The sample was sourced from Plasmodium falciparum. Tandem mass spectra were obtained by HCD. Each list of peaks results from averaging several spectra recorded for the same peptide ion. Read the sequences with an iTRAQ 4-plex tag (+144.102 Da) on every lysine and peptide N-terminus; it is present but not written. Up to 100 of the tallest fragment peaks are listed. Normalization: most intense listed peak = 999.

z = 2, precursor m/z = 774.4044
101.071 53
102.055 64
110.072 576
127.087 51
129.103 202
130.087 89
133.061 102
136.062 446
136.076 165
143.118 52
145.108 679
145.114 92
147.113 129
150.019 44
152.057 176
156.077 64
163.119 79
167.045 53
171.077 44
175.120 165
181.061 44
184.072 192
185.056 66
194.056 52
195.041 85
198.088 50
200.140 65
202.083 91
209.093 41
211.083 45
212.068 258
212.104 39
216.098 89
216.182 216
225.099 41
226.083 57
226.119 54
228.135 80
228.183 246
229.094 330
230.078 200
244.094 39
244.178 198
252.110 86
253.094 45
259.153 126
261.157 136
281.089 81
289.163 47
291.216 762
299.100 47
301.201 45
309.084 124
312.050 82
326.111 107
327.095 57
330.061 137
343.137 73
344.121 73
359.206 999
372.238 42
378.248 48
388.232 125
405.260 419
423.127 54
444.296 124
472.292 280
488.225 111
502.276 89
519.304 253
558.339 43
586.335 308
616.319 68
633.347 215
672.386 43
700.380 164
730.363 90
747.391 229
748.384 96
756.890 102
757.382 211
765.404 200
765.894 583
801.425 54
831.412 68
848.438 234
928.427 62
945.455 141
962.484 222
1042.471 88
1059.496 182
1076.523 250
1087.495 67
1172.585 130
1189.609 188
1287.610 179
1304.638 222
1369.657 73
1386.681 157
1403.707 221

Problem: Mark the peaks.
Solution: y1 = 291.216; y2 = 405.260; y3 = 519.304; y4 = 633.347; y5 = 747.391; y6 = 848.438; y7 = 962.484; y8 = 1076.523; y9 = 1189.609; y10 = 1304.638; b1 = 244.178; b2 = 359.206; b3 = 472.292; b4 = 586.335; b5 = 700.380; b6 = 801.425; y2-NH3 = 388.232; y3-NH3 = 502.276; y4-NH3 = 616.319; y5-NH3 = 730.363; y6-NH3 = 831.412; y7-NH3 = 945.455; y8-NH3 = 1059.496; y9-NH3 = 1172.585; y10-NH3 = 1287.610; a1 = 216.182; a3 = 444.296; a4 = 558.339; a5 = 672.386; prec-H2O++ = 765.404; prec-NH3++ = 765.894; internal-NT-H2O = 198.088; internal-LN-CO = 200.140; internal-NT = 216.098; internal-LN = 228.135; internal-NN = 229.094; internal-NNN = 343.137; whole tag = 145.108; y5 M+1 = 748.384

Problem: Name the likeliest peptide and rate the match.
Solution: VDLNNTNNNNK (prob. 99%)

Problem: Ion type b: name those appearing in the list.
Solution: b1, b2, b3, b4, b5 and b6.

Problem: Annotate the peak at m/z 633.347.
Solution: That's y4 at m/z 633.347, in other words the last 4 residues (NNNK), charge 1+.